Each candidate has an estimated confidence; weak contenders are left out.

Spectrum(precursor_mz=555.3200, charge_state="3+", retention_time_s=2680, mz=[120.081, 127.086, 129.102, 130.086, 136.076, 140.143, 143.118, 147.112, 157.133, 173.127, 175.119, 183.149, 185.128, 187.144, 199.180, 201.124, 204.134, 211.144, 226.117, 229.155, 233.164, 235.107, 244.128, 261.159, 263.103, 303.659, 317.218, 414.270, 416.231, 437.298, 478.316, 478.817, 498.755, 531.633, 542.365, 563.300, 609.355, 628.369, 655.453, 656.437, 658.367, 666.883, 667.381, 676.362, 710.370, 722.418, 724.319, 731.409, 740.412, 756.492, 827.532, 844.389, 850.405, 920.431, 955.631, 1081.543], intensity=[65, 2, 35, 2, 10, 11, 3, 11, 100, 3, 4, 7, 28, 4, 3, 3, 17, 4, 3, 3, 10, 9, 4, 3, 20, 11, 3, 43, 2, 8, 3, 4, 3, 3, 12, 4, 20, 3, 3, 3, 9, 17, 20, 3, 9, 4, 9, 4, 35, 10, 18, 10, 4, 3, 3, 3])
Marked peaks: 120.081: F immonium, 129.102: y1-H2O+, 130.086: y1-NH3+, 147.112: y1+, 157.133: a2+, 183.149: int PL-CO, 185.128: b2+, 204.134: y2+, 211.144: int PL, 233.164: int LF-CO, 235.107: int FD-CO, 244.128: int DK, 261.159: int LF, 263.103: int FD, 317.218: y3+, 414.270: y4+, 478.316: y9++, 478.817: y9++ 13C, 542.365: y5+, 609.355: y11++, 655.453: y6+, 658.367: y12-NH3++, 666.883: y12++, 667.381: y12++ 13C, 731.409: y13-H2O++, 740.412: y13++, 756.492: y7+, 827.532: y8+, 955.631: y9+
Leading candidate: ALFDFDKATLKPLGK
ID confidence: 99%
Modified residues: none
Error: +2.2 ppm
Matched intensity: 80%
Bonds covered: 12 of 14
Measured neutral mass: 1662.938 Da

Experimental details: Sample source (organism): Burkholderia sp. H5.7(2011). Conditions of this sample: strain: SRS-46; genome: SAMN08567954; material: cells; treatment: uranyl nitrate; dose: 1000 µM uranium; time: 1 day; medium: 4 M medium with 0.04% yeast extract. Cleaved with trypsin. Tandem mass spectra were obtained on Q Exactive.